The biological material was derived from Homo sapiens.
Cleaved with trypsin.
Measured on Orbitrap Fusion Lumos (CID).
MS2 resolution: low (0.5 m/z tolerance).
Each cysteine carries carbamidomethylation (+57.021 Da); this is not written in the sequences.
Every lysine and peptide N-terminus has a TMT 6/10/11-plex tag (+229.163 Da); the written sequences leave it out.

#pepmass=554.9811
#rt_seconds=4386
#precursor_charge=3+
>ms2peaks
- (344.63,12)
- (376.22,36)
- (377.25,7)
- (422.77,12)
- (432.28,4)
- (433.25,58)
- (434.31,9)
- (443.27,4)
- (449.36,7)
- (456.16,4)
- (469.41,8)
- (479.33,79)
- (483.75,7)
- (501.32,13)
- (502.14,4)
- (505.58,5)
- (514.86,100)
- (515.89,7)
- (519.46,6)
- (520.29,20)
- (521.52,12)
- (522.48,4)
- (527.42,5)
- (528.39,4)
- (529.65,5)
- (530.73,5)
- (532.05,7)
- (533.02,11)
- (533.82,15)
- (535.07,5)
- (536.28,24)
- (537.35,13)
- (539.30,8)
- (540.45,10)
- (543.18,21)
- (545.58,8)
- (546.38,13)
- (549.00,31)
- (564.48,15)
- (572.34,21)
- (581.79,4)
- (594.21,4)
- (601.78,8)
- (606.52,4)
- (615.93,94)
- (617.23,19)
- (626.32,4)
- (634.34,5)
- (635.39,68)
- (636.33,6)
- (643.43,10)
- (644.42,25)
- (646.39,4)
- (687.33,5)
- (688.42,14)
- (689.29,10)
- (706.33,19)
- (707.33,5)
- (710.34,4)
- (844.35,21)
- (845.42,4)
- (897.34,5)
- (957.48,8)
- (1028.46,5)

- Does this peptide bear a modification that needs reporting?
  The answer is no.

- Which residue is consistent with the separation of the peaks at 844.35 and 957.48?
  The match is leucine or isoleucine (L/I): gap 113.13, residue mass 113.08.

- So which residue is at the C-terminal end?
  K (lysine).

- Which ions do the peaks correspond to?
  376.22 [y1 +K], 433.25 [y2 +G], 520.29 [y3 +S], 635.39 [y4 +D], 706.33 [y5 +A], 581.79 [y9^2], 501.32 [b3 +GTI], 844.35 [b6 +PDM], 422.77 [b6^2], 957.48 [b7 +I], 479.33 [b7^2], 1028.46 [b8 +A], 514.86 [b8^2], 572.34 [b9^2 +D], 615.93 [b10^2 +S], 644.42 [b11^2 +G], 617.23 [y4-H2O], 549.00 [precursor-H2O^3], 377.25 [y1 isotope], 434.31 [y2 isotope], 502.14 [b3 isotope], 636.33 [y4 isotope], 707.33 [y5 isotope], 845.42 [b6 isotope]

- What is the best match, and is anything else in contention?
    GTIPDMIADSGK, 99%

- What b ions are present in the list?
  b3, b6, b7, b8, b9, b10 and b11.

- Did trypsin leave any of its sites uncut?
  Zero missed sites.